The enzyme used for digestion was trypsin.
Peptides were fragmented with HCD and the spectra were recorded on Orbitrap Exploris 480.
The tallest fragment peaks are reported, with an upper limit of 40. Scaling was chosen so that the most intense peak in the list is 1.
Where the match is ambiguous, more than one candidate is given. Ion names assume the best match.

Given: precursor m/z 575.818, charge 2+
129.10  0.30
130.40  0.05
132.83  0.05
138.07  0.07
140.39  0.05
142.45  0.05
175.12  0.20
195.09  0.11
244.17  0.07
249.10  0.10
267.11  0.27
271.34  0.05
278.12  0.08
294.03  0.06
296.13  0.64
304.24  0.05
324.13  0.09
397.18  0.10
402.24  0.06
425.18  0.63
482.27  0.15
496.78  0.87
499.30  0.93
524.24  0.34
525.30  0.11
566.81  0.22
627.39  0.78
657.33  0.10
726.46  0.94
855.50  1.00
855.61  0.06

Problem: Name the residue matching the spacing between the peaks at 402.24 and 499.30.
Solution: With a residue mass of 97.05, proline (P) matches the gap of 97.06.

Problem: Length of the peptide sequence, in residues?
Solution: 11 residues.

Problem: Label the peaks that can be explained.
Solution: {"y1": 175.12, "internal GH": 195.09, "internal HE-H2O": 249.10, "internal HE": 267.11, "b3-H2O": 278.12, "b3": 296.13, "internal GHE": 324.13, "a4": 397.18, "y4": 402.24, "b4": 425.18, "y5-NH3": 482.27, "y9++": 496.78, "y5": 499.30, "b5": 524.24, "y10++": 525.30, "parent-H2O++": 566.81, "y6": 627.39, "y7": 726.46, "y8": 855.50}

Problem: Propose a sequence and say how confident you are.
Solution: TGHEVKPGGIR
Match confidence: very high

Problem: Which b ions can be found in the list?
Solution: b3, b4 and b5.

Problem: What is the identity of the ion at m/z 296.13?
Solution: The peak at m/z 296.13 belongs to b3, i.e. the first 3 residues (TGH), charge 1+.

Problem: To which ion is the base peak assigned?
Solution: That peak, m/z 855.50, is y8: the last 8 residues (EVKPGGIR), charge 1+.